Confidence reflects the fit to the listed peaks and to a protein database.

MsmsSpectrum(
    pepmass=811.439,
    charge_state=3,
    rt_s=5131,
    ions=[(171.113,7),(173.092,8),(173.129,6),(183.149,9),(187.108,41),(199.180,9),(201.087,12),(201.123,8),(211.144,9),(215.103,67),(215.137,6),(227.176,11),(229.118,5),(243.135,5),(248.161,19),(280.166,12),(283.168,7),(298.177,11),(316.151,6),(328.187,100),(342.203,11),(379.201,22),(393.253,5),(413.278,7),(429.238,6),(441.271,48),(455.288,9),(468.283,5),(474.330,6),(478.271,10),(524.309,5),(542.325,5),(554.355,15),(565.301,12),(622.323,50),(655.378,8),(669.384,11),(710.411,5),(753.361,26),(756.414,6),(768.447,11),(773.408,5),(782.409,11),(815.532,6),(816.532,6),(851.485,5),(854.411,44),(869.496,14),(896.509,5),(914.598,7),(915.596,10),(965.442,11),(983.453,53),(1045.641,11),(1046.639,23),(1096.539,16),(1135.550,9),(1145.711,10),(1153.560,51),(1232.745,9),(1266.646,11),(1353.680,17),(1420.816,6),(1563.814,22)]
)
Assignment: DVLLLDVTPLSLGIETMGSVMTK
How sure: 0.99
Mods: none
Formula: C107H186N24O35S2
Calculated monoisotopic mass: 2431.2954 Da
Share of listed intensity explained: 84%
Bond coverage: 19 of 22
Order taken from the database: D1-V2, P9-L10, T22-K23
Labelled peaks:
248.161  y2+ +TK
379.201  y3+ +M
478.271  y4+ +V
565.301  y5+ +S
622.323  y6+ +G
753.361  y7+ +M
854.411  y8+ +T
983.453  y9+ +E
1096.539  y10+ +I
1153.560  y11+ +G
1266.646  y12+ +L
1353.680  y13+ +S
1563.814  y15+ +PL
782.409  y15++
215.103  b2+ +DV
328.187  b3+ +L
441.271  b4+ +L
554.355  b5+ +L
669.384  b6+ +D
768.447  b7+ +V
869.496  b8+ +T
965.442  y9-H2O+
1135.550  y11-H2O+
773.408  y15-H2O++
851.485  b8-H2O+
187.108  a2+
413.278  a4+
171.113  int(LG)
173.129  int(VT-CO)
183.149  int(PL-CO)
199.180  int(LL-CO)
201.123  int(VT)
211.144  int(PL)
215.137  int(IE-CO)
227.176  int(LL)
229.118  int(LD)
243.135  int(IE)
280.166  int(VTP-H2O)
298.177  int(VTP)
316.151  int(DVT)
342.203  int(LLD)
429.238  int(LDVT)
455.288  int(LLLD)
468.283  int(PLSLG)

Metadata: Sample organism: Maribacter sp. MAR_2009_72. Recorded for this sample: strain: MAR_2009_72 (DSM 29384); material: cells; medium: HaHa_100V with 0.3 g/L casamino acids; treatment: galactose; dose: 2 g/L; time: harvest at OD600 0.25. The protease here was trypsin. Mass spectrometer Q Exactive HF, fragmentation HCD.